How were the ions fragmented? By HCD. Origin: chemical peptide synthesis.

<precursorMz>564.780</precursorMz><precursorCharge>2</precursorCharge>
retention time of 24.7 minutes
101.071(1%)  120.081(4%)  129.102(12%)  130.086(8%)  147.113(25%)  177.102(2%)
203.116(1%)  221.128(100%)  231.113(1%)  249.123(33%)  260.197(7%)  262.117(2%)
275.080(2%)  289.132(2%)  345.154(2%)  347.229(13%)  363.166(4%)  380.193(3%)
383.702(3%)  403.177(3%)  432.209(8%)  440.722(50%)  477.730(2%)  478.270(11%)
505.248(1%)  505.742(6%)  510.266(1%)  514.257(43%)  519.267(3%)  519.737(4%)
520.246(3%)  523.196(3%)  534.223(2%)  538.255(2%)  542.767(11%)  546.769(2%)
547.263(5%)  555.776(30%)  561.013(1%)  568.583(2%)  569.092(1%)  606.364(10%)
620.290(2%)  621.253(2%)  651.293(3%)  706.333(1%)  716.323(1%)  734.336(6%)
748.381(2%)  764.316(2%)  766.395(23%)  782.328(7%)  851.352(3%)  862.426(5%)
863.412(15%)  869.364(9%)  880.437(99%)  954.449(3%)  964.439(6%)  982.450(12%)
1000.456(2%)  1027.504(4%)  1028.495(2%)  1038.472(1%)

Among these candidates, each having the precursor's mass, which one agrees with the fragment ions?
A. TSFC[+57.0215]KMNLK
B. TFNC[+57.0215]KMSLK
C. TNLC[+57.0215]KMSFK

Choice B (TFNC[+57.0215]KMSLK).

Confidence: almost certain, 99%
Ions assigned:
a2: 221.128
y7: 880.437
y7 2+: 440.722
y8 2+: 514.257
b2: 249.123
p-H2O 2+: 555.776
y1: 147.113
y6: 766.395
y7-NH3: 863.412
y3: 347.229
b8: 982.450
y1-H2O: 129.102
y4: 478.270
y5: 606.364
b7: 869.364
y1-NH3: 130.086
y7-NH3 2+: 432.209
y2: 260.197
b6: 782.328
b8-H2O: 964.439
y8-NH3 2+: 505.742
y7-H2O: 862.426
b3: 363.166
y8: 1027.504
imm F: 120.081
b7-H2O: 851.352
b4: 523.196
b5: 651.293
int NC[+57.0215]K: 403.177
y6 2+: 383.702
a8: 954.449
int NC[+57.0215]: 275.080
int FN: 262.117
int C[+57.0215]K: 289.132
b6-H2O: 764.316
y6-H2O: 748.381
b3-H2O: 345.154
b2-H2O: 231.113
y8-H2O 2+: 505.248